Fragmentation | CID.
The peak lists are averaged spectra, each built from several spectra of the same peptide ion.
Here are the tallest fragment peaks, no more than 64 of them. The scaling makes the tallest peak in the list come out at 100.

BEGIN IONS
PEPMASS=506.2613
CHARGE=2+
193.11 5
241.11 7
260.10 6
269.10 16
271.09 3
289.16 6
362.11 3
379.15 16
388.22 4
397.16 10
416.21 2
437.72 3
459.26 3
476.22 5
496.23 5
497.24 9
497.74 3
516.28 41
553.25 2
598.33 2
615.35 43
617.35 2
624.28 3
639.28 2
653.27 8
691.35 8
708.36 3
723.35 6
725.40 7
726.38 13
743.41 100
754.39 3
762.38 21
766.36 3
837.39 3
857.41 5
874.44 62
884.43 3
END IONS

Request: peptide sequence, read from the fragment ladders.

Given a precursor m/z of 506.2613 and a charge of 2+, the neutral mass equals 1010.508 Da.

y ladder as read from the C-terminus, with water plus a proton (19.018) as the base:
y ion 289.16: +270.14 = possibly N + R (order not shown)
y ion 388.22: +99.06 = V
y ion 459.26: +71.04 = A
y ion 516.28: +57.02 = G
y ion 615.35: +99.07 = V
y ion 743.41: +128.06 = Q
y ion 874.44: +131.03 = M
End of the y ladder to MH+: 137.08 = H

b ladder (N-terminus first), start = proton (1.007):
b2 269.10: +268.09 = possibly H + M (order not shown)
b3 397.16: +128.06 = Q
b4 496.23: +99.07 = V
b5 553.25: +57.02 = G
b6 624.28: +71.03 = A
b7 723.35: +99.07 = V
b ion 837.39: +114.04 = a gap consistent with N, or G + G
Difference between MH+ less water and the last b ion: 156.11 = R

These singly charged ions give only part of the sequence: HMQVGAV(114.04 Da)R.

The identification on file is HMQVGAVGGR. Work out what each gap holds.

114.04 Da is GG, whose residues add up to 114.043.
Total: 1010.508 Da calculated, 1010.508 Da from the precursor.

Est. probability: 99%
Peak labels: 289.16 -> y3, 388.22 -> y4, 459.26 -> y5, 516.28 -> y6, 615.35 -> y7, 743.41 -> y8, 874.44 -> y9, 437.72 -> y9^2, 269.10 -> b2, 397.16 -> b3, 496.23 -> b4, 553.25 -> b5, 624.28 -> b6, 723.35 -> b7, 837.39 -> b9, 598.33 -> y7-NH3, 726.38 -> y8-NH3, 857.41 -> y9-NH3, 379.15 -> b3-H2O, 241.11 -> a2, 497.24 -> p-H2O^2, 497.74 -> p-NH3^2, 260.10 -> int. MQ